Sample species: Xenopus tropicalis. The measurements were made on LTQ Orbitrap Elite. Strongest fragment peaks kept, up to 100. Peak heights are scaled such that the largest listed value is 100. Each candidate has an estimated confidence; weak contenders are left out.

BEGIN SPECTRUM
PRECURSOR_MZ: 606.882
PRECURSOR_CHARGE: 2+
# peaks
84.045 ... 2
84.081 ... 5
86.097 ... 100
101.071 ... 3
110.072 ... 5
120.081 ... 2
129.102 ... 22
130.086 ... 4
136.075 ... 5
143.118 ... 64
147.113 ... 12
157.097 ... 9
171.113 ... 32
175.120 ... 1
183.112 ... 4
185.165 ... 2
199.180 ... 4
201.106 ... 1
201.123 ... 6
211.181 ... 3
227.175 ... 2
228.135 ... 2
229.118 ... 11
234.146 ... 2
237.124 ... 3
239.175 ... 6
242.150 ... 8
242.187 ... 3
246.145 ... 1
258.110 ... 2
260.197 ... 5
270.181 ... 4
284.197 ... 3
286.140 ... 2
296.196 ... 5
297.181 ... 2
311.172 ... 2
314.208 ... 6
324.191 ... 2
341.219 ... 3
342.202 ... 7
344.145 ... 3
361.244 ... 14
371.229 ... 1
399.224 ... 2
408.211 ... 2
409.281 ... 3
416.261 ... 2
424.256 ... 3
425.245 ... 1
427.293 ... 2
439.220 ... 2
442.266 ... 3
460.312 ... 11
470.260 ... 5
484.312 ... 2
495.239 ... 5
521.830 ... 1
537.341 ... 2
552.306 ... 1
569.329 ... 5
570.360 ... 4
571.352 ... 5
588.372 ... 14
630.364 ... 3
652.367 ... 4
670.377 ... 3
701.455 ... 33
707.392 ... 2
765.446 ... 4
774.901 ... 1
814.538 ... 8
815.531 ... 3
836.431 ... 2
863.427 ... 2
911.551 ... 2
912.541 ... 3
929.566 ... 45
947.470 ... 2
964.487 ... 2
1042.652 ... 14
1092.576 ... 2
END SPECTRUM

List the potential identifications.
GILN(+0.98)LLQVTLK
Reliability: 99%
Close rivals: n/a

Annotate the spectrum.
84.045 -> Q-17 immonium | 84.081 -> K-17 immonium | 86.097 -> L/I immonium | 101.071 -> Q immonium | 129.102 -> y1-18 | 130.086 -> y1-17 | 143.118 -> a2 | 147.113 -> y1 | 171.113 -> b2 | 183.112 -> int VT-18 | 199.180 -> int IL-28 | 201.123 -> int VT | 227.175 -> int IL | 228.135 -> int QV | 229.118 -> int LN(+0.98) | 242.150 -> int LQ | 242.187 -> y2-18 | 260.197 -> y2 | 284.197 -> b3 | 296.196 -> int VTL-18 | 314.208 -> int VTL | 341.219 -> int LQV | 342.202 -> int ILN(+0.98) | 361.244 -> y3 | 371.229 -> a4 | 399.224 -> b4 | 442.266 -> int LQVT | 460.312 -> y4 | 470.260 -> int N(+0.98)LLQ | 521.830 -> y9^2 | 570.360 -> y5-18 | 588.372 -> y5 | 701.455 -> y6 | 814.538 -> y7 | 815.531 -> y7 iso1 | 911.551 -> y8-18 | 912.541 -> y8-17 | 929.566 -> y8 | 1042.652 -> y9